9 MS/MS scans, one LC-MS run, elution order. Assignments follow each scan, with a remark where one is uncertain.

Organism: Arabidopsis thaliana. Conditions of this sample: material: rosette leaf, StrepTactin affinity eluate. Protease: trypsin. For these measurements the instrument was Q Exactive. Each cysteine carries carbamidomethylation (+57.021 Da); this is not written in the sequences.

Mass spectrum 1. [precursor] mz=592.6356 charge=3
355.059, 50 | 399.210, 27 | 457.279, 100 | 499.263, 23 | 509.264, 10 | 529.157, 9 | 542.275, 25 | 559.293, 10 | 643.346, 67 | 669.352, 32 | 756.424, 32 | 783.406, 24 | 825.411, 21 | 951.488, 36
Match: KFEHPWPANPDPNVK 90%
Matched intensity: 51%
Peak identities: y4 (457.279) | y6 (669.352) | y7 (783.406) | y9 (951.488) | b4 (542.275) | b6 (825.411)

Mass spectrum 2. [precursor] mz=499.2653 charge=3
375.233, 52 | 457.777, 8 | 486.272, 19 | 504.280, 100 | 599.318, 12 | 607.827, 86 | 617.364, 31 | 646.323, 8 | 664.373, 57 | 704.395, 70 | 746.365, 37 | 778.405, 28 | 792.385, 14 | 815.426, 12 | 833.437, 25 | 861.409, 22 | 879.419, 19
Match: GKLNSYESLELSR 90%
Matched intensity: 62%
Peak identities: y3 (375.233) | y4 (504.280) | y5 (617.364) | y6 (704.395) | y7 (833.437) | b7 (792.385) | b8 (879.419) | y4-H2O (486.272) | y7-H2O (815.426) | b6-NH3 (646.323) | b8-H2O (861.409)

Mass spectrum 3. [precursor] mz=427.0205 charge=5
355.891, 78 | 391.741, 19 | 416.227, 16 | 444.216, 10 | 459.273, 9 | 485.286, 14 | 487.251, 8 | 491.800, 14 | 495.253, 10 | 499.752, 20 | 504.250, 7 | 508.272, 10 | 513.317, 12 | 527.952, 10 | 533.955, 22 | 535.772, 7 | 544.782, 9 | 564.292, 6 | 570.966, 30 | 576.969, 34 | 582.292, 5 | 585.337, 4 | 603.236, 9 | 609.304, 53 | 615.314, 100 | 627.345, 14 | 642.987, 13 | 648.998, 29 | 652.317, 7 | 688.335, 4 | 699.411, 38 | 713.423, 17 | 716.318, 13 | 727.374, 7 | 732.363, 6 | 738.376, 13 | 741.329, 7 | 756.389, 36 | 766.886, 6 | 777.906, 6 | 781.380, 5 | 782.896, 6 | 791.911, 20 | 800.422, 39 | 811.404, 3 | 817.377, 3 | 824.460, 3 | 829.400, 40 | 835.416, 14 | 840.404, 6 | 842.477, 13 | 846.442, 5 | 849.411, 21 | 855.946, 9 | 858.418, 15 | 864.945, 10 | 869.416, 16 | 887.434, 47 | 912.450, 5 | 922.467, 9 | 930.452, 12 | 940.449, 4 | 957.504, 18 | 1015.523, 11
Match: VSTDESDRLLKMEETLHK 99%
Matched intensity: 46%; Source protein: Chaperone protein ClpC1, chloroplastic (CLPC1, Q9FI56); Species: Arabidopsis thaliana
Peak identities: y5 (627.345) | y6 (756.389) | y7 (887.434) | y7²⁺ (444.216) | y8 (1015.523) | y8²⁺ (508.272) | y11²⁺ (699.411) | y13²⁺ (800.422) | y13³⁺ (533.955) | y14²⁺ (864.945) | y14³⁺ (576.969) | y15²⁺ (922.467) | y15³⁺ (615.314) | y16³⁺ (648.998) | b12²⁺ (688.335) | b14²⁺ (817.377) | y6-H2O (738.376) | y7-H2O (869.416) | y8-NH3²⁺ (499.752) | y13-NH3²⁺ (791.911) | y14-H2O²⁺ (855.946)

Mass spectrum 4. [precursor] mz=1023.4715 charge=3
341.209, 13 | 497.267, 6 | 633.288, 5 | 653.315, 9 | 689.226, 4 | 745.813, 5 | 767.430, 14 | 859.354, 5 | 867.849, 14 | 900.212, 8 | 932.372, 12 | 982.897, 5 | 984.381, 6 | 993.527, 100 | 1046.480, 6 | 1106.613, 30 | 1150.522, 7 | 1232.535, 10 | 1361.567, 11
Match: TEQEEEKTAGEEEEDEVIPEPTVEPPK 90%
Matched intensity: 80%
Peak identities: y7 (767.430) | y9 (993.527) | y9²⁺ (497.267) | y10 (1106.613) | b9 (1046.480) | b11 (1232.535) | b12 (1361.567) | b13²⁺ (745.813) | b15²⁺ (867.849) | b16²⁺ (932.372) | internal-PEPTVE (653.315)

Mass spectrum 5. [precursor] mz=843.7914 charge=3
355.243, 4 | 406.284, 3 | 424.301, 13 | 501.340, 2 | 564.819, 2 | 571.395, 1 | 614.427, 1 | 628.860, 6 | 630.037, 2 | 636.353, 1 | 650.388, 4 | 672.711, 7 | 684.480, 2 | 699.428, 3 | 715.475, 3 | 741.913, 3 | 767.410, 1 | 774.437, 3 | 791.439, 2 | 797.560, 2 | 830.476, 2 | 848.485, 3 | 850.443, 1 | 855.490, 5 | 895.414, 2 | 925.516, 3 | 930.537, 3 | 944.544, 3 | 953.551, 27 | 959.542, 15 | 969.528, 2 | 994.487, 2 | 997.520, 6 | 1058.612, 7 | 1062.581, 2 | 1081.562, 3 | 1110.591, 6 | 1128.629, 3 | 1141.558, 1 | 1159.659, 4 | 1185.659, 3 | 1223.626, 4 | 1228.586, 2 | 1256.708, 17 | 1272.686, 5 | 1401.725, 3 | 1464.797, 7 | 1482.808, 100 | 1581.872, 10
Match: IESRPNHNVPIRLVDEANVGTAK 60%; something else 40%
Peak identities: y12 (1272.686) | y14 (1482.808) | y14²⁺ (741.913) | y15 (1581.872) | y15²⁺ (791.439) | y16²⁺ (848.485) | y14-H2O (1464.797)

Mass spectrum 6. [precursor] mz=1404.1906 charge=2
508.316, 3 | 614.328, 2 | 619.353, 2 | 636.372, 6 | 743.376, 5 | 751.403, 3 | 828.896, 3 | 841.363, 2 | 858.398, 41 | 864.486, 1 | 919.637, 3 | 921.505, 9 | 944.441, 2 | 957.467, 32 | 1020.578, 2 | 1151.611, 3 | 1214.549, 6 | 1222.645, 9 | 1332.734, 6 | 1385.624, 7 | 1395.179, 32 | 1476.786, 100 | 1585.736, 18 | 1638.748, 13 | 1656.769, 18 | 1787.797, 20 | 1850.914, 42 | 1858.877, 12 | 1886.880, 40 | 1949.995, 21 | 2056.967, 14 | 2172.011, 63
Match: RQETVEDVPCGNTVAMVGLDQFITK 99%
Matched intensity: 80%; Source protein: Elongation factor 2 (LOS1, Q9ASR1); Species: Arabidopsis thaliana
Peak identities: y4 (508.316) | y5 (636.372) | y6 (751.403) | y7 (864.486) | y8 (921.505) | y9 (1020.578) | y10 (1151.611) | y11 (1222.645) | y17 (1850.914) | y18 (1949.995) | b5 (614.328) | b6 (743.376) | b7 (858.398) | b8 (957.467) | b10 (1214.549) | b12 (1385.624) | b14 (1585.736) | b15 (1656.769) | b15²⁺ (828.896) | b16 (1787.797) | b17 (1886.880) | b19 (2056.967) | b20 (2172.011) | y5-NH3 (619.353) | b7-NH3 (841.363) | b15-H2O (1638.748) | a17 (1858.877) | precursor-H2O²⁺ (1395.179)

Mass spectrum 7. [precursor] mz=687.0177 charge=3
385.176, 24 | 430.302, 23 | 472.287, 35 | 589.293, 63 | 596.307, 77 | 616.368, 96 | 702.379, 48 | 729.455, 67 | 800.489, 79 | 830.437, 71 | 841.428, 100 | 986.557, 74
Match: ENLSVANNACWAIGELAVK 90%
Matched intensity: 55%
Peak identities: y4 (430.302) | y6 (616.368) | y7 (729.455) | y8 (800.489) | y9 (986.557) | b6-H2O (596.307)

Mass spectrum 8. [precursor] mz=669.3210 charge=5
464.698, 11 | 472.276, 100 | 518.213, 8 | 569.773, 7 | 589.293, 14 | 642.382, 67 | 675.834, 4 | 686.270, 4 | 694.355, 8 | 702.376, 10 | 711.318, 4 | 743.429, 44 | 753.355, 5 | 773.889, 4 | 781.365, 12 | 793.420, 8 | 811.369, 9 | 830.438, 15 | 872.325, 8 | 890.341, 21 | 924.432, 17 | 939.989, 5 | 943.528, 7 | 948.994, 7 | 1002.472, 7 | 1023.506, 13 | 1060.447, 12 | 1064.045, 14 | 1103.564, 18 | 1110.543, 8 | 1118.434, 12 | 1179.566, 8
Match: AESETGEEGPMVTESDIQHIVSSWTGIPVEK 60%; something else 40%
Peak identities: y4 (472.276) | y6 (642.382) | y7 (743.429) | y10 (1103.564) | b5 (518.213) | b9 (890.341) | b11 (1118.434) | y17-NH3²⁺ (939.989) | b7-H2O (686.270) | b9-H2O (872.325)

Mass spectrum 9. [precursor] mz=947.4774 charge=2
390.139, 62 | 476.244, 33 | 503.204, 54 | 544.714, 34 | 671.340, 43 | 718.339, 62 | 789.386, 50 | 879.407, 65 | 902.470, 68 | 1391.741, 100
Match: [Acetyl]-AM[Oxidation]EITQFLLAAQSADAR 90%
Matched intensity: 71%
Peak identities: y7 (718.339) | y8 (789.386) | y9 (902.470) | y13 (1391.741) | b3 (390.139) | b7 (879.407)